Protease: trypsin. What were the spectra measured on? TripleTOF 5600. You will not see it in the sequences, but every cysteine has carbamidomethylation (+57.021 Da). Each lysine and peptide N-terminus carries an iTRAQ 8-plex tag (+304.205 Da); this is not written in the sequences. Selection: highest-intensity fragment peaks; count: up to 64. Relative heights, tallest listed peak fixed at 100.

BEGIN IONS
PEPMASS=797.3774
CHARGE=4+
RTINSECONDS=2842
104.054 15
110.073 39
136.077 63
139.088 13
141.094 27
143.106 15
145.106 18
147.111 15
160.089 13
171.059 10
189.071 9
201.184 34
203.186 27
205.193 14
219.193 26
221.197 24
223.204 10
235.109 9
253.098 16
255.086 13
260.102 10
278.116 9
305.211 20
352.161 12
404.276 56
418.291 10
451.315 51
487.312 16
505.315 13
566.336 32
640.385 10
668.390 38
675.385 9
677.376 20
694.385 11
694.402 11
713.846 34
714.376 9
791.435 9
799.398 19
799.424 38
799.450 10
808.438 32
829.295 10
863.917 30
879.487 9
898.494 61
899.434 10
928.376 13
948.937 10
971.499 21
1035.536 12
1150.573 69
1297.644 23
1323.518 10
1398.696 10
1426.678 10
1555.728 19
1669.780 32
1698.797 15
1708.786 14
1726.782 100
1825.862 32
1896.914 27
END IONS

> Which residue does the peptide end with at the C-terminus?
That is lysine (K).

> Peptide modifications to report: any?
No, none.

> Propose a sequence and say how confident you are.
VTYMVHDFEEGGGVAMGMYNQDK
Probability: 99%

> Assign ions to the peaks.
451.315 -> y1, 566.336 -> y2, 694.402 -> y3, 808.438 -> y4, 971.499 -> y5, 404.276 -> b1, 505.315 -> b2, 668.390 -> b3, 799.424 -> b4, 898.494 -> b5, 1035.536 -> b6, 1150.573 -> b7, 1297.644 -> b8, 1426.678 -> b9, 713.846 -> b9²⁺, 1555.728 -> b10, 1669.780 -> b12, 1726.782 -> b13, 1825.862 -> b14, 1896.914 -> b15, 948.937 -> b15²⁺, 677.376 -> y3-NH3, 487.312 -> b2-H2O, 1708.786 -> b13-H2O, 640.385 -> a3, 1398.696 -> a9, 1698.797 -> a13, 260.102 -> int(AMG), 352.161 -> int(VHD), 104.054 -> Imm-M, 110.073 -> Imm-H, 136.077 -> Imm-Y, 305.211 -> cleaved tag

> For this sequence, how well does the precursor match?
m/z calculated: 797.3843. Resulting error: -8.7 ppm.

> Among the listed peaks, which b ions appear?
b1, b2, b3, b4, b5, b6, b7, b8, b9, b10, b12, b13, b14 and b15.

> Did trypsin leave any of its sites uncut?
Count: 0.